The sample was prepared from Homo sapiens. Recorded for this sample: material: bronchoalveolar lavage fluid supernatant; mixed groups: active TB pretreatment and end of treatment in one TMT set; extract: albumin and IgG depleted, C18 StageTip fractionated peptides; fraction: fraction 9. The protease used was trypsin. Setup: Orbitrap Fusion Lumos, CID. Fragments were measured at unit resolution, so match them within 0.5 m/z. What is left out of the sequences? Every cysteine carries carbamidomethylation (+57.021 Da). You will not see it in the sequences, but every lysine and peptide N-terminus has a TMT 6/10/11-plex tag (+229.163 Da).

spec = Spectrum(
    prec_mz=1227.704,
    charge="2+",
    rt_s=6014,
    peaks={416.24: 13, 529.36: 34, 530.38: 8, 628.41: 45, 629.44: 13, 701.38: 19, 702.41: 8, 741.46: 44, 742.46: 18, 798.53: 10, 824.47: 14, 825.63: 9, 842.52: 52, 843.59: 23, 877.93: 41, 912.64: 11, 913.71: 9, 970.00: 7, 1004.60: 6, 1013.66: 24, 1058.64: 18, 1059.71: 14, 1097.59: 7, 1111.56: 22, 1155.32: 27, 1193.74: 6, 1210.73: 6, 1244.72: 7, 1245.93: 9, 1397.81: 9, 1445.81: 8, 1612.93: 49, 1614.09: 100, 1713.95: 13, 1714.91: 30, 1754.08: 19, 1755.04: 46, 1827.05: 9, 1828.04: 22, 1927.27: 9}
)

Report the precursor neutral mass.
Subtract 1.00728 from the m/z and multiply the result by 2: 2453.393 Da.

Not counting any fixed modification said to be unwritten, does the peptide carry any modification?
No, none.

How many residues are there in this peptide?
19 residues long.

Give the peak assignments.
416.24 b2 | 529.36 b3 | 530.38 b3 M+1 | 628.41 b4 | 629.44 b4 M+1 | 701.38 y7 | 702.41 y7 M+1 | 741.46 b5 | 742.46 b5 M+1 | 824.47 b6-H2O | 825.63 b6-H2O M+1 | 842.52 b6 | 843.59 b6 M+1 | 877.93 b12++ | 970.00 b14++ | 1058.64 y8 | 1059.71 y8 M+1 | 1097.59 b9 | 1193.74 b10-NH3 | 1210.73 b10 | 1244.72 y9 | 1612.93 y13 | 1713.95 y14 | 1754.08 b12 | 1827.05 y15

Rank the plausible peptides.
* DALVLTPASLWKPSSPVSQ [high]

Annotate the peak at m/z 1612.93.
m/z 1612.93 corresponds to y13, i.e. the last 13 residues (PASLWKPSSPVSQ), charge 1+.

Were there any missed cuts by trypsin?
No missed cleavages.